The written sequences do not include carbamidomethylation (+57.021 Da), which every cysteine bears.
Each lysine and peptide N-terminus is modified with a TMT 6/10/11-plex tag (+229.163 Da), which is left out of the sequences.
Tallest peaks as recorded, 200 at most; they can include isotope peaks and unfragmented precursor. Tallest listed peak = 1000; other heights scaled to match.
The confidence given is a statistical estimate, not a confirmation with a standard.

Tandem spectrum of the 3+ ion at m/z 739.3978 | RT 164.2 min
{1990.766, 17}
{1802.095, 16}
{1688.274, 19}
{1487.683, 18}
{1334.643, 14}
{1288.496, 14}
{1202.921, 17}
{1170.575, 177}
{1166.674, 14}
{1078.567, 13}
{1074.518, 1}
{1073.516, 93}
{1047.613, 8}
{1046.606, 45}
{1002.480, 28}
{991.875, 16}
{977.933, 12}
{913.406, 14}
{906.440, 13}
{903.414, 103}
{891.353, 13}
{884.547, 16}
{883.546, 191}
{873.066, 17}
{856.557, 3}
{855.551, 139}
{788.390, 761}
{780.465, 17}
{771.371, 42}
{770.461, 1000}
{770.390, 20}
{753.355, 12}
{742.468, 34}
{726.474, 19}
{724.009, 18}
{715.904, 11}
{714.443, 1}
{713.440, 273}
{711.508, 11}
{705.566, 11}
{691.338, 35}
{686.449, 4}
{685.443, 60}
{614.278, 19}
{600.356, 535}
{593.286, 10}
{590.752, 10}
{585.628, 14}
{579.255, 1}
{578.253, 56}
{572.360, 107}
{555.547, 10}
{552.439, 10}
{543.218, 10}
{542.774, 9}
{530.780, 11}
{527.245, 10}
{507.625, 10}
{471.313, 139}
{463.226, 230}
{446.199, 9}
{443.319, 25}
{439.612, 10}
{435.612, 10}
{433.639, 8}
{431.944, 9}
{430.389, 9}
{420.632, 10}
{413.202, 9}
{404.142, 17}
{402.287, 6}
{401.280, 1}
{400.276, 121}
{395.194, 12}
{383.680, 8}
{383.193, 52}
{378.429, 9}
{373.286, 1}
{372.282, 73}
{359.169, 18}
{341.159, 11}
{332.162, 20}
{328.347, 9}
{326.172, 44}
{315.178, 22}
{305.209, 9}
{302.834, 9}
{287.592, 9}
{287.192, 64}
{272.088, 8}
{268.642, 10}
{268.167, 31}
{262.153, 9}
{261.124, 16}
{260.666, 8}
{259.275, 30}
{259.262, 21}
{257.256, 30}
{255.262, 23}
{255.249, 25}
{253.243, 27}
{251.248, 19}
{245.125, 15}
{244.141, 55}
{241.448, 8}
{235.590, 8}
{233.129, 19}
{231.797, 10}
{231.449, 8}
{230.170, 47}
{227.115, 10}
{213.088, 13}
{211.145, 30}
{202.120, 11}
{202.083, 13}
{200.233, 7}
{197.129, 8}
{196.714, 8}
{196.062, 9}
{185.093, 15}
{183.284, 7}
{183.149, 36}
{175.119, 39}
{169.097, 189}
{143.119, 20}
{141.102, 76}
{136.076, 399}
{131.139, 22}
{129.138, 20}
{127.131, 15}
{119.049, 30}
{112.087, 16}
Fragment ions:
y1 +R: 175.119
y2 +S: 262.153
y4 +SN: 463.226
y5 +D: 578.253
y6 +L: 691.338
y7 +P: 788.390
y8 +D: 903.414
y9 +V: 1002.480
y10 +A: 1073.516
y11 +P: 1170.575
b1 +G: 287.192
b2 +I: 400.276
b3 +A: 471.313
b4 +E: 600.356
b5 +L: 713.440
b6 +G: 770.461
b7 +I: 883.546
b8 +Y: 1046.606
y2-H2O: 244.141
y2-NH3: 245.125
y3-NH3: 359.169
y4-NH3: 446.199
y7-NH3: 771.371
a2: 372.282
a3: 443.319
a4: 572.360
a5: 685.443
a6: 742.468
a7: 855.551
internal PA-CO: 141.102
internal PA: 169.097
internal PL-CO: 183.149
internal DP-CO: 185.093
internal SN: 202.083
internal PL: 211.145
internal DP: 213.088
internal YP-CO: 233.129
internal YP: 261.124
internal PAV: 268.167
internal DPL: 326.172
internal YPA: 332.162
internal PAVD: 383.193
internal DSNS: 404.142
internal PLDS: 413.202
internal PLDSN: 527.245
internal PLDSNS: 614.278
Imm-R-NH3: 112.087
Imm-Y: 136.076
cleaved tag: 230.170
reporter: 127.131
reporter: 129.138
reporter: 131.139
a2 isotope: 373.286
b2 isotope: 401.280
y5 isotope: 579.255
a5 isotope: 686.449
b5 isotope: 714.443
a7 isotope: 856.557
b7 isotope: 884.547
b8 isotope: 1047.613
y10 isotope: 1074.518
Proposed peptide: GIAELGIYPAVDPLDSNSR, 0.99
PTMs: only the fixed ones; Intensity explained: 86%; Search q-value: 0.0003

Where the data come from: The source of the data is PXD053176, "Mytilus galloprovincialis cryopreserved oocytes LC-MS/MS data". Sample source (organism): Mytilus galloprovincialis. Experimental condition: material: oocytes; multiplexed conditions: seawater control, DMSO 1.5 M, ethylene glycol 1.5 M, each cryoprotectant with flash freezing or monitored slow freezing; fraction: 4. The sample was digested using trypsin. The instrument in this experiment was LTQ Orbitrap Elite.